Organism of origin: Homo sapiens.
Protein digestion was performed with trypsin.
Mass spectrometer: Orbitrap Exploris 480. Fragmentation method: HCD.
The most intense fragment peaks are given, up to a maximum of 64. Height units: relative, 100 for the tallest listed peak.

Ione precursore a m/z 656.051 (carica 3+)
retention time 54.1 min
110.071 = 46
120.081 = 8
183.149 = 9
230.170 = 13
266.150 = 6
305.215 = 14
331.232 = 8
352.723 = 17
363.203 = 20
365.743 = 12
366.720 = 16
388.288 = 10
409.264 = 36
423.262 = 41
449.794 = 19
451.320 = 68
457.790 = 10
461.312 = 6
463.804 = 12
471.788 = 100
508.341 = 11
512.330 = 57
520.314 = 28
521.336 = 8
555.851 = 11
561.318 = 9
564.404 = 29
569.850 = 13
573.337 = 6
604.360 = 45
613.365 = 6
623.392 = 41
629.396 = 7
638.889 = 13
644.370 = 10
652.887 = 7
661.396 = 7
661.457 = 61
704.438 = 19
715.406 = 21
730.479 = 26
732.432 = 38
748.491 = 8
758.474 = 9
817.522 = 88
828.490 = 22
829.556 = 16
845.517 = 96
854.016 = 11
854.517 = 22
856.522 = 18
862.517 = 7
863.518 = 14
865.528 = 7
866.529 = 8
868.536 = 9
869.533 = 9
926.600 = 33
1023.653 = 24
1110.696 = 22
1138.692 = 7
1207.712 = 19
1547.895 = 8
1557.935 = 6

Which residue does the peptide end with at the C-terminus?
It is lysine (K).

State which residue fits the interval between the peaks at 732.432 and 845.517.
Between the peaks lies a gap of 113.085, matching leucine or isoleucine (L/I), for which the residue mass is 113.084.

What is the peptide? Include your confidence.
[+304.2071]-REAALPPVS[+79.9663]PLK[+304.2071]
Posterior probability: 99%
Other possibilities: -

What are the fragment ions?
  305.215 whole tag
  331.232 y3++
  365.743 y4-H3PO4++
  366.720 b4++
  423.262 b5++
  451.320 y1
  461.312 b1
  463.804 y6-H3PO4++
  471.788 b6++
  512.330 y7-H3PO4++
  520.314 b7++
  561.318 y7++
  564.404 y2
  569.850 b8++
  573.337 b2-NH3
  604.360 b9-H3PO4++
  623.392 precursor-H3PO4+++
  644.370 b3-NH3
  652.887 b10-H3PO4++
  661.396 b3
  661.457 y3
  704.438 a4
  715.406 b4-NH3
  730.479 y4-H3PO4
  732.432 b4
  817.522 a5
  828.490 b5-NH3
  845.517 b5
  926.600 y6-H3PO4
  1023.653 y7-H3PO4
  1110.696 a8
  1138.692 b8
  1207.712 b9-H3PO4

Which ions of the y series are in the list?
y1, y2, y3 and y7.

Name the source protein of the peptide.
Eukaryotic translation initiation factor 4 gamma 1 (EIF4G1, Q04637), residues 1223 to 1234.

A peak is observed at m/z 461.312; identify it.
m/z 461.312 is due to b1, that is, the first residue (R), charge 1+.